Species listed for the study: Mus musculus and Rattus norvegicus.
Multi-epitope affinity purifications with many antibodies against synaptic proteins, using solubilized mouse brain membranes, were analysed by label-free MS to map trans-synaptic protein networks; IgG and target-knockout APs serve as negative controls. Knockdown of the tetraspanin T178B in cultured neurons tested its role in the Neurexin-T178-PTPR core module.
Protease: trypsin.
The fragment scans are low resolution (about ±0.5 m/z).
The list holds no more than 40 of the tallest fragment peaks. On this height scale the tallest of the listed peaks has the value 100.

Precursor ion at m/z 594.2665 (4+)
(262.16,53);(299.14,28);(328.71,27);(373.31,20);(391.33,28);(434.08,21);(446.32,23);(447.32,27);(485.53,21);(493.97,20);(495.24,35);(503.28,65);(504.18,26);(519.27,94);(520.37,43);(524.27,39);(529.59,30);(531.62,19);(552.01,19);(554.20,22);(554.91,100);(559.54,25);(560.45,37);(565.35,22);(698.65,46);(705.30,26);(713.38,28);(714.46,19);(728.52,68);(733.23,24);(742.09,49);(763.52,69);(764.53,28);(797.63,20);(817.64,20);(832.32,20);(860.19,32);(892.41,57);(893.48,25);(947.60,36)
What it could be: {"[+27.9949]-SSSRGPYESGSGHSSGLGHQESR": "85%"}
Chemical formula: C94H144N34O39
Calculated monoisotopic mass: 2373.0330 Da
Error: +1.6 ppm
Cleavages seen: 11 of 22
From protein: Hornerin (HRNR, Q86YZ3)
Location: 568-590
Taxon: Homo sapiens
Precursor neutral mass: 2373.037 Da
Order not shown by the fragments: S1-R4, P6-Y7, G10-H13, S14-L17, S22-R23
Peak annotations: 262.16 y2, 328.71 y5²⁺, 373.31 y3-H2O or b7-H2O²⁺, 391.33 y3, 446.32 b4, 495.24 y15³⁺, 503.28 b5, 504.18 b5 iso1, 519.27 y4, 520.37 y4 iso1, 529.59 y10²⁺, 554.91 b17³⁺, 698.65 y14²⁺, 705.30 b21³⁺, 713.38 y6, 742.09 y15²⁺, 763.52 b7, 764.53 b7 iso1, 797.63 y16-H2O²⁺, 860.19 b18²⁺, 892.41 b8, 893.48 b8 iso1